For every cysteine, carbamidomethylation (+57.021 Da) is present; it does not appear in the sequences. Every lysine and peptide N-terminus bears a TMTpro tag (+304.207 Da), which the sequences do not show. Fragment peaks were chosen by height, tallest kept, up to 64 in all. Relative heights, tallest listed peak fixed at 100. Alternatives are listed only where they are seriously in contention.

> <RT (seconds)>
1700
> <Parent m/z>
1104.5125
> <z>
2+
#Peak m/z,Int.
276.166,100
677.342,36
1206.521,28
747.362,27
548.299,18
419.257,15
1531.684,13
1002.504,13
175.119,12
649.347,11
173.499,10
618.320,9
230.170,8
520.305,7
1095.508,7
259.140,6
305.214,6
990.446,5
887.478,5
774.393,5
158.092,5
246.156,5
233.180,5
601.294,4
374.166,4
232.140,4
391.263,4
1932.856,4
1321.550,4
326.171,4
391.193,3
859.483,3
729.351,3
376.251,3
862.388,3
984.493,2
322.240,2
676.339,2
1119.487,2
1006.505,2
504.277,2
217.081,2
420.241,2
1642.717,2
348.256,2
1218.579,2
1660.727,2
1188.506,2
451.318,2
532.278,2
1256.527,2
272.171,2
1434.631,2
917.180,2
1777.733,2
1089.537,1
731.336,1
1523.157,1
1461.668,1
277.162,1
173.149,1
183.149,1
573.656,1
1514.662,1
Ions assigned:
- y(1), 175.12
- y(2), 276.17
- y(3), 391.19
- y(4), 504.28
- y(5), 618.32
- y(6), 747.36
- y(7), 862.39
- y(8), 990.45
- y(9), 1119.49
- y(10), 1206.52
- y(11), 1321.55
- y(12), 1434.63
- y(13), 1531.68
- y(14), 1660.73
- b(1), 419.26
- b(2), 548.30
- b(3), 677.34
- b(4), 774.39
- b(5), 887.48
- b(6), 1002.50
- b(7), 1089.54
- b(8), 1218.58
- b(10), 1461.67
- b(14), 1932.86
- y(1)-NH3, 158.09
- y(2)-NH3, 259.14
- y(3)-NH3, 374.17
- y(5)-NH3, 601.29
- y(6)-H2O, 729.35
- y(10)-H2O, 1188.51
- y(13)-NH3, 1514.66
- y(14)-H2O, 1642.72
- b(6)-H2O, 984.49
- a(1), 391.26
- a(2), 520.31
- a(3), 649.35
- a(5), 859.48
- precursor-H2O(2+), 1095.51
- SE internal, 217.08
- PID internal, 326.17
- intact tag, 305.21
Leading candidate: NEEPIDSEQDENIDTR
Est. probability: 0.99
Modifications: only the fixed ones | Elemental formula: C83[13C]7H143N23[15N]2O39 | Calculated monoisotopic mass: 2207.0151 Da | Intensity explained: 86% | Cleavages seen: 15 of 15 | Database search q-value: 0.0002 | Order taken from the database: none

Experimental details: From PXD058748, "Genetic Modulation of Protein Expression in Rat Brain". In terms of species, the sample is from Rattus norvegicus. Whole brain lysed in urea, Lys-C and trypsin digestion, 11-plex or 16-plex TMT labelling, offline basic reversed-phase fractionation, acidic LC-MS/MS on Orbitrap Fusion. Experimental condition: material: whole brain. The digest was prepared with trypsin. Which instrument and fragmentation? Orbitrap Fusion and HCD.